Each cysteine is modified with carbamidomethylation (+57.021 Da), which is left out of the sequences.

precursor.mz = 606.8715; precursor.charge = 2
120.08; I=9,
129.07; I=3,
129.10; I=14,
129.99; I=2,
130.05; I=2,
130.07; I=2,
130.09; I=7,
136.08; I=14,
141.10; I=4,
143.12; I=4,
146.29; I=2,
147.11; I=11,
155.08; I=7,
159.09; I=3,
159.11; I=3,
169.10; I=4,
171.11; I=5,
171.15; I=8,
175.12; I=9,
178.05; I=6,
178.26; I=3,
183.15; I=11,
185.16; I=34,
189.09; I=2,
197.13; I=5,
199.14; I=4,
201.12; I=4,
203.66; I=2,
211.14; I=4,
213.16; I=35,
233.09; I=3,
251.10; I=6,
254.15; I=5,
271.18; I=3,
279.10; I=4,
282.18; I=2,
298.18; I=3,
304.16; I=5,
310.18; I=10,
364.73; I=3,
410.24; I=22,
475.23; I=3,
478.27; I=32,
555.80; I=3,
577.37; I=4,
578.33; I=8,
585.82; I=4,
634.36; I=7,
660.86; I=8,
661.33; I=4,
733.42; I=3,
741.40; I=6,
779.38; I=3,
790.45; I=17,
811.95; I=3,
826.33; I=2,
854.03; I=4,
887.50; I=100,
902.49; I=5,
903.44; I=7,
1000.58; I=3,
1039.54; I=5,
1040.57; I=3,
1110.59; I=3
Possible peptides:
1. VLLPGVK[Formyl]PAYK (confidence 90%)
Mass error: +0.5 ppm
Share of listed intensity explained: 66%
Bond coverage: 8 of 10
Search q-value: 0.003
Assignments: 129.10 [y1-H2O] | 130.09 [y1-NH3] | 136.08 [imm Y] | 141.10 [int PA-CO] | 147.11 [y1] | 155.08 [int PG] | 169.10 [int PA] | 183.15 [int LP-CO] | 185.16 [a2] | 211.14 [int LP] | 213.16 [b2] | 254.15 [int K[Formyl]P] | 310.18 [y2] | 410.24 [int PGVK[Formyl]] | 478.27 [y4] | 578.33 [int PGVK[Formyl]PA] | 634.36 [y5] | 733.42 [y6] | 790.45 [y7] | 887.50 [y8] | 1000.58 [y9]

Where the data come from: Species listed for the study: Homo sapiens and Mus musculus. Recorded for this sample: material: testis lysate; treatment: control IgG pull-down. Proteins were subjected to digestion with trypsin. The experiment used Orbitrap Fusion Lumos as its mass spectrometer. Multiply charged fragments may be listed at their singly charged m/z, since the data were charge-deconvoluted.